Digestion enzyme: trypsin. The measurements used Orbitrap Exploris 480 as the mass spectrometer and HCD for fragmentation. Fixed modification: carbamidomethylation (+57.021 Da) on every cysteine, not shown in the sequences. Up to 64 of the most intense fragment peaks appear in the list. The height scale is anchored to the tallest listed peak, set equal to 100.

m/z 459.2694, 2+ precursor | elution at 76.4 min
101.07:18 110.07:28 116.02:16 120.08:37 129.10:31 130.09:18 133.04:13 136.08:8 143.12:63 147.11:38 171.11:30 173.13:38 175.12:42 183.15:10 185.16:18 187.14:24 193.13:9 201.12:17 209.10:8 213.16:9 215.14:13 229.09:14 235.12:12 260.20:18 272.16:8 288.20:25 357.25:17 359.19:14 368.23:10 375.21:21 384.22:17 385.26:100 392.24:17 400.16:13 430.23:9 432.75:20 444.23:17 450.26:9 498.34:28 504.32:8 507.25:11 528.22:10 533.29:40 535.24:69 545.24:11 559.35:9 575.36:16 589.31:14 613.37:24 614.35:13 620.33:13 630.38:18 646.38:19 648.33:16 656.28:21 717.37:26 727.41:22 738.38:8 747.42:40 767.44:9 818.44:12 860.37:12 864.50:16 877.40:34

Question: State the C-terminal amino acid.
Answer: K, lysine.

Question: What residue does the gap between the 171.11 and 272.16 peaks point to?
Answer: Measured gap 101.05 versus residue mass 101.05: a match to threonine (T).

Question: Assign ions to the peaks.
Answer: 129.10: y1-18, 130.09: y1-17, 143.12: a2, 147.11: y1, 171.11: b2, 272.16: b3, 450.26: precursor-18^2, 533.29: y5, 646.38: y6, 747.42: y7

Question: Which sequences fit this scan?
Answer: {"GLTIGDLTK": 0.98}
Probably mixed in: RFACINDLPIR [z=3] - 175.12: y1, 288.20: y2, 375.21: b3, 385.26: y3, 498.34: y4, 535.24: b4, 613.37: y5, 648.33: b5, 727.41: y6, 877.40: b7